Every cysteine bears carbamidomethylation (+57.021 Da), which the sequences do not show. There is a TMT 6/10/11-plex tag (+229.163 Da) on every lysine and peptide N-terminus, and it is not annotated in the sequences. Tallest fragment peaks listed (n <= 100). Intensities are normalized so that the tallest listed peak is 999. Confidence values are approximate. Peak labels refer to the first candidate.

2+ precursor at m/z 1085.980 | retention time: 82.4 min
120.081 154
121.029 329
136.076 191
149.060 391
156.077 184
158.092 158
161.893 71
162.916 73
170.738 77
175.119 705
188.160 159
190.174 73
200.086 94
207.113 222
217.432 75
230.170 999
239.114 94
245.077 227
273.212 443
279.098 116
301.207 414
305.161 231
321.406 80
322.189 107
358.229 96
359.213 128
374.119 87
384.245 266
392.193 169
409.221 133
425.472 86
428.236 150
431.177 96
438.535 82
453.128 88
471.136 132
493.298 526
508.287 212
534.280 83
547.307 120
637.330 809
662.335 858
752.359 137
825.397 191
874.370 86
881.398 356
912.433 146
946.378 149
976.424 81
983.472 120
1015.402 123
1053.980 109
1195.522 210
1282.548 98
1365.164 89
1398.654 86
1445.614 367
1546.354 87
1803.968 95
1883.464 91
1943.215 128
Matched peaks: 120.081 = imm. F, 136.076 = imm. Y, 158.092 = y(1)-NH3, 175.119 = y(1), 230.170 = whole tag, 273.212 = a(1), 301.207 = b(1), 305.161 = y(2)-NH3, 322.189 = y(2), 374.119 = int. EDE, 384.245 = b(2)-CH4SO, 392.193 = y(3)-NH3, 409.221 = y(3), 431.177 = int. DEVS, 508.287 = y(4), 547.307 = b(3)-CH4SO, 637.330 = y(5), 662.335 = b(4)-CH4SO, 752.359 = y(6), 825.397 = b(5)-CH4SO, 881.398 = y(7), 912.433 = b(6)-CH4SO, 976.424 = b(6), 983.472 = b(7)-CH4SO, 1053.980 = parent-CH4SO²⁺, 1195.522 = y(10), 1282.548 = y(11), 1445.614 = y(12)
Candidates, best first:
  AM(+15.99)YDYSAQDEDEVSFR, very high, 99%
PTMs: oxidation on M2; Formula: C90[13C]4H136N21[15N]O35S; Calculated monoisotopic mass: 2169.9364 Da; Matched intensity: 64%; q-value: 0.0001; Order taken from the database: M2-D4, A7-D9

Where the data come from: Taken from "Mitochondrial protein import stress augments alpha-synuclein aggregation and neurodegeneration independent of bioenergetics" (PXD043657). Biological source: Mus musculus. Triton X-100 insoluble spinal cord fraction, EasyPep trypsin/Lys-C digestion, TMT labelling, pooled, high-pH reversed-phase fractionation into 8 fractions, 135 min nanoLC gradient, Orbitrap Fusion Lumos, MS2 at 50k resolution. Sample details: material: spinal cord, Triton X-100 insoluble fraction; extract: 0.5% Triton X-100 insoluble fraction. The digest was prepared with trypsin. The spectra were recorded on Orbitrap Fusion Lumos.